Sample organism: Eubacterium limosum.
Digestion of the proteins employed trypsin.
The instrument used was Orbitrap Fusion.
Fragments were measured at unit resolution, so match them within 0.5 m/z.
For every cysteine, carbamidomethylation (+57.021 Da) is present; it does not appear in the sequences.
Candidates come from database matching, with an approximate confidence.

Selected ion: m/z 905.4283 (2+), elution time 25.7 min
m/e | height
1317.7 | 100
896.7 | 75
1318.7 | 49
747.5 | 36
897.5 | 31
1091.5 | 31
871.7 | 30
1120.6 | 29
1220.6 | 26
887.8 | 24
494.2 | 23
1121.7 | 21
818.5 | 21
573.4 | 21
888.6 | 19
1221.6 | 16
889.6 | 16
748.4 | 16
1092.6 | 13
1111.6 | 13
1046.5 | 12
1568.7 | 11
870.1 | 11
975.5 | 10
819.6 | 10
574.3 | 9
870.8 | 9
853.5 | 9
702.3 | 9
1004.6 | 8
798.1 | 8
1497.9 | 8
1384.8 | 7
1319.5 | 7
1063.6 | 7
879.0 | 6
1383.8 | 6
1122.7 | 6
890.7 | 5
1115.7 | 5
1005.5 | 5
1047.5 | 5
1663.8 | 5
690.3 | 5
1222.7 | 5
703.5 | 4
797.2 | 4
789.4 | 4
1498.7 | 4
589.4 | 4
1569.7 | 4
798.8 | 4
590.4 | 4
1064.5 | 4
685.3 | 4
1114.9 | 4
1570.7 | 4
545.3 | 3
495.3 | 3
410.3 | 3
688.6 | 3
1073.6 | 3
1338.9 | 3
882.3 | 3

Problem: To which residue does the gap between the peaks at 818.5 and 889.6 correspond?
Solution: Gap of 71.1 observed, consistent with residue mass 71.0 for alanine (A).

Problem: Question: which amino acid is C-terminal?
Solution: Lysine, i.e. K.

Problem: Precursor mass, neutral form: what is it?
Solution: The calculation (m/z − 1.00728) × 2 returns 1808.842 Da.

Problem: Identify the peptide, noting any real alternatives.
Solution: QLANYESDAAGTDDVIK
Confidence in the match: almost certain, 99%

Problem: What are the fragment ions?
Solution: 410.3 b_4-NH3 | 573.4 b_5-NH3 | 574.3 b_5-NH3 iso1 | 589.4 y_5 | 690.3 y_6 | 702.3 b_6-NH3 | 747.5 y_7 | 748.4 y_7 iso1 | 789.4 b_7-NH3 | 818.5 y_8 | 819.6 y_8 iso1 | 889.6 y_9 | 890.7 y_9 iso1 | 896.7 p-H2O++ | 975.5 b_9-NH3 | 1004.6 y_10 | 1005.5 y_10 iso1 | 1046.5 b_10-NH3 | 1047.5 b_10-NH3 iso1 | 1063.6 b_10 | 1064.5 b_10 iso1 | 1073.6 y_11-H2O | 1091.5 y_11 | 1092.6 y_11 iso1 | 1120.6 b_11 | 1121.7 b_11 iso1 | 1220.6 y_12 | 1221.6 b_12 | 1222.7 b_12 iso1 | 1383.8 y_13 | 1497.9 y_14 | 1498.7 y_14 iso1 | 1568.7 y_15 | 1569.7 y_15 iso1